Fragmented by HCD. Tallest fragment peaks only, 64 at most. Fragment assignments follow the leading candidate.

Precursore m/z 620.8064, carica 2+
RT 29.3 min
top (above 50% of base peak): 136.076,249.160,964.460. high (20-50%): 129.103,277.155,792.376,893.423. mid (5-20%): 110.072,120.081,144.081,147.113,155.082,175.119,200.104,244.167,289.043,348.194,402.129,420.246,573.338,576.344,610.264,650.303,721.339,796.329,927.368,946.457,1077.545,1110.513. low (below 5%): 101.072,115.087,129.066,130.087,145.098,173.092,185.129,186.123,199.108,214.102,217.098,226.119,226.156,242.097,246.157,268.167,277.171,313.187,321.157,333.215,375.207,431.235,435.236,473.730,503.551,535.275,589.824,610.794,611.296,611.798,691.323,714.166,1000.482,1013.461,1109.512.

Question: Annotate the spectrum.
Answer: 147.11 y1, 333.22 y3, 420.25 y4, 535.28 y5, 650.30 y6, 721.34 y7, 792.38 y8, 893.42 y9, 964.46 y10, 1077.55 y11, 277.16 b2, 348.19 b3, 129.10 y1-18, 130.09 y1-17, 946.46 y10-18, 473.73 y10-18^2, 431.24 b4-18, 249.16 a2, 611.80 precursor-18^2, 145.10 AT-28 internal, 155.08 AT-18 internal, 173.09 AT internal, 185.13 LA internal, 136.08 immonium Y

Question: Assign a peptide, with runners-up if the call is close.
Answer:
1) YLATAADDSSVK, probability 99%

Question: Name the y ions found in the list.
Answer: y1, y3, y4, y5, y6, y7, y8, y9, y10 and y11.

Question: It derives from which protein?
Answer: Pre-mRNA-processing factor 19 (PRPF19, Q9UMS4), residues 406 to 417.

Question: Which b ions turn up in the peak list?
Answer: b2 and b3.